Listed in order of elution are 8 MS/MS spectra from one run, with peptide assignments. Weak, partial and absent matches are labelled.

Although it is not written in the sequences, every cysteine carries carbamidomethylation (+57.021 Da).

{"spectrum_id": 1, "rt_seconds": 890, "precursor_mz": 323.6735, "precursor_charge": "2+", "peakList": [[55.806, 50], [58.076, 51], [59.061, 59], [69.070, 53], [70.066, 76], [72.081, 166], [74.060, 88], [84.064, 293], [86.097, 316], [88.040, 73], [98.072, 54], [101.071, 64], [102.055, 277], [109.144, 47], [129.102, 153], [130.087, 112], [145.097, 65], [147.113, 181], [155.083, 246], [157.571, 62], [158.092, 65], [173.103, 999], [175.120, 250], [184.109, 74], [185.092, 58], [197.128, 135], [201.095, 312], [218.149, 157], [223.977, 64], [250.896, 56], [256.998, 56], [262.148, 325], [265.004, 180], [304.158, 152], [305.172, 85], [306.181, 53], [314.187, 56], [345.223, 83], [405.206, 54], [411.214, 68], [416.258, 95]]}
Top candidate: no reliable match

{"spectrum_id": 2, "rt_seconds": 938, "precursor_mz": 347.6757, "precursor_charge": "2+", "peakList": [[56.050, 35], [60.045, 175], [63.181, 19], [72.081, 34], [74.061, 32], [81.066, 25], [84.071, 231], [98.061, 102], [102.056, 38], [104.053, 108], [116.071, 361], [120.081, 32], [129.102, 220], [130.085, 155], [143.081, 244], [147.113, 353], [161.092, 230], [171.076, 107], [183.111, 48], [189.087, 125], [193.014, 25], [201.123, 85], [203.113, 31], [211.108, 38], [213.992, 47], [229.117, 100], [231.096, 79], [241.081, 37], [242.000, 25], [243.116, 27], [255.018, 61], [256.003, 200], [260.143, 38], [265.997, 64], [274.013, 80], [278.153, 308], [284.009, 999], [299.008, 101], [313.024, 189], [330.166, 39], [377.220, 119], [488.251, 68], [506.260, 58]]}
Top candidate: unassigned

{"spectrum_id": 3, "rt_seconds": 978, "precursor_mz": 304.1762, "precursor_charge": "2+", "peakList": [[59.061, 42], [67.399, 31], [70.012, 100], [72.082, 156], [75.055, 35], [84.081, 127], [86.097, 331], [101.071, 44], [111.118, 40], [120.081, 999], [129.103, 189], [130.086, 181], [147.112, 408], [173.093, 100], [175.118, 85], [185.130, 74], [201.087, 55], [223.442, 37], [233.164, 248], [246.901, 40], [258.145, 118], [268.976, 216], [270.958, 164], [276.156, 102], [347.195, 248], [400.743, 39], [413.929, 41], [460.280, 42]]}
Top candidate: none found

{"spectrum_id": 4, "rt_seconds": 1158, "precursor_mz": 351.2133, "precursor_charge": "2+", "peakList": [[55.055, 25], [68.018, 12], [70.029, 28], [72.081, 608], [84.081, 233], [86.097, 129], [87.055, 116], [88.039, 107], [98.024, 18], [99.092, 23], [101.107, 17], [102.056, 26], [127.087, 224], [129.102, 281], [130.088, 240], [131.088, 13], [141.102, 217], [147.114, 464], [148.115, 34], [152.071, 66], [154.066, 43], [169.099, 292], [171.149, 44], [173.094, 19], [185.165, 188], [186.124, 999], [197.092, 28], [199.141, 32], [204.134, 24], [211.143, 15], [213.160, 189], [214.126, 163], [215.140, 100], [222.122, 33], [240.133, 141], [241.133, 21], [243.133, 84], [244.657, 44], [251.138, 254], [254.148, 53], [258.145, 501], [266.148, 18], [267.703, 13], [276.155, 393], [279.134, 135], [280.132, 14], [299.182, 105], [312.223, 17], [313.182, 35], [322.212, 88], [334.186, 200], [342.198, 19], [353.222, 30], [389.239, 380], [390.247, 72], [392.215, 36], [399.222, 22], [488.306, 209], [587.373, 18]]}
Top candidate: no reliable match

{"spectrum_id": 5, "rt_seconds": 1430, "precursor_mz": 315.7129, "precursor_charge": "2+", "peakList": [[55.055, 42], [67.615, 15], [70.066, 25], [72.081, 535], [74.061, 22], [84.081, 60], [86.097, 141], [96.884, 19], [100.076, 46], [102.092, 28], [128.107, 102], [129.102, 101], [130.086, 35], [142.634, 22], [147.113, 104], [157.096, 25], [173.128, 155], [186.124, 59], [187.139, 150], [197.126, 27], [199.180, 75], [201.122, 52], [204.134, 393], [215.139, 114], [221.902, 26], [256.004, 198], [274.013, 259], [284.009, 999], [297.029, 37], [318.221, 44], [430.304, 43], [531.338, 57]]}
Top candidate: unknown

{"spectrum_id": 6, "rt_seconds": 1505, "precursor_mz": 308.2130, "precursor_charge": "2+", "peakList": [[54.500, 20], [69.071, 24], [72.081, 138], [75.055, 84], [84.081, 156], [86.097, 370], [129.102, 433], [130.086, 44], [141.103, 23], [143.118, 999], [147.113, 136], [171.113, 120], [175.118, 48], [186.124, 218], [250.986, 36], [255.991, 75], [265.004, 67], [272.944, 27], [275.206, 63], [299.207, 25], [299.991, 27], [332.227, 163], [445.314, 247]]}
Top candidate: not identified

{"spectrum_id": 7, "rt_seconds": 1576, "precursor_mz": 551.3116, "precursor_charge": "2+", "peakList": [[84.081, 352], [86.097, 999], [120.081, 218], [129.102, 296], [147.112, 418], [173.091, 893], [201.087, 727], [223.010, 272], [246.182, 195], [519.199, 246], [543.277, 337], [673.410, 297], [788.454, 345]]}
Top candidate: AEIDGKEIVK (90%)
Peak identities: 147.112 -> y1 | 246.182 -> y2 | 788.454 -> y7 | 201.087 -> b2 | 129.102 -> y1-H2O | 173.091 -> a2 | 84.081 -> immonium K-NH3 | 86.097 -> immonium L/I

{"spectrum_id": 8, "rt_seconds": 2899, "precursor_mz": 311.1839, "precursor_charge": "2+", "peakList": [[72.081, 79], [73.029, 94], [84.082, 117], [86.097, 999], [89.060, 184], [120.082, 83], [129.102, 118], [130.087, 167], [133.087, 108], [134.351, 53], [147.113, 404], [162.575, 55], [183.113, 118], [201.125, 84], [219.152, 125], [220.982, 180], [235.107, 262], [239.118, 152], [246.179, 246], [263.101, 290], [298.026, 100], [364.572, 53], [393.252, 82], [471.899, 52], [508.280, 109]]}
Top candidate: no confident match

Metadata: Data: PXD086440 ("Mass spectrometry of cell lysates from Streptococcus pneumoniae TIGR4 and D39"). Species listed for the study: Streptococcus pneumoniae TIGR4 and Streptococcus pneumoniae D39. Experimental condition: strain: D39; genotype: wild type; material: cell lysate; extract: size-exclusion fractions 4-5, >10 kDa, SDS-PAGE band. The proteins underwent trypsin digestion. Which instrument? Q Exactive HF.